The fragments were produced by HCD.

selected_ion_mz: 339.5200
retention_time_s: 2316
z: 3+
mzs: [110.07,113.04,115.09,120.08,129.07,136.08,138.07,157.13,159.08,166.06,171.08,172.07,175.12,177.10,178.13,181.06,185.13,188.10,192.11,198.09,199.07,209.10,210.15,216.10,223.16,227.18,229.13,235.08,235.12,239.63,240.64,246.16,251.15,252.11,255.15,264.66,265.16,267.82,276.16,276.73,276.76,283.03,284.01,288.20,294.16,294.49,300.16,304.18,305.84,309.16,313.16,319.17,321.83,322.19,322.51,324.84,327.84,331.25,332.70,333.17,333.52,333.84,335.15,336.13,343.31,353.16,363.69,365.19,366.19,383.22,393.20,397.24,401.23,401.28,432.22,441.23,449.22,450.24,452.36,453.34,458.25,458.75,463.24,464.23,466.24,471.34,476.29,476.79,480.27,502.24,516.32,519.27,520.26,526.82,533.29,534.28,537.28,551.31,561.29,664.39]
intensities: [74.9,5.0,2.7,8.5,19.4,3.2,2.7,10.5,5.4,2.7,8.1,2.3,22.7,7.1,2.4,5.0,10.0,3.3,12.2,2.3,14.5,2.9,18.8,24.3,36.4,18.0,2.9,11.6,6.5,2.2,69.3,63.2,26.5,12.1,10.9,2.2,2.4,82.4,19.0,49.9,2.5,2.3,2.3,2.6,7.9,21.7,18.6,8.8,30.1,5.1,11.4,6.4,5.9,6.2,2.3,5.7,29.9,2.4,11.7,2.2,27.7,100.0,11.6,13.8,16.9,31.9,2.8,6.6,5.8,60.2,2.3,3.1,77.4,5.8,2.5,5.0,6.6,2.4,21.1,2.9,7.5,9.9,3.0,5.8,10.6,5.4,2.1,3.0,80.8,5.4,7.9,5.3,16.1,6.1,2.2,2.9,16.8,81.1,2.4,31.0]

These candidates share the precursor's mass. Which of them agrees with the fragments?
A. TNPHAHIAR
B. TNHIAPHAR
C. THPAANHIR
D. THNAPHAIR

TNHIAPHAR, option B. b and y ions matched in the spectrum: 5 for A, 16 for B, 3 for C and 6 for D.

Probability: 99%
Assignments: Imm-H 110.07, internal-IA-CO 157.13, y1 175.12, internal-IA 185.13, a2 188.10, y3++ 192.11, b2-H2O 198.09, b2-NH3 199.07, internal-HA 209.10, b2 216.10, internal-HI-CO 223.16, y2-NH3 229.13, internal-PH 235.12, y4++ 240.64, y2 246.16, internal-HI 251.15, internal-NH 252.11, y7+++ 267.82, y5++ 276.16, y8+++ 305.84, internal-HIA 322.19, y6++ 332.70, p-H2O+++ 333.52, p-NH3+++ 333.84, b3-H2O 335.15, b3-NH3 336.13, b3 353.16, internal-NHI 365.19, y3-NH3 366.19, y3 383.22, y7++ 401.23, b4-NH3 449.22, y8++ 458.25, y4-NH3 463.24, b4 466.24, y4 480.27, b5-H2O 519.27, b5-NH3 520.26, y5-NH3 534.28, b5 537.28, y5 551.31, y6 664.39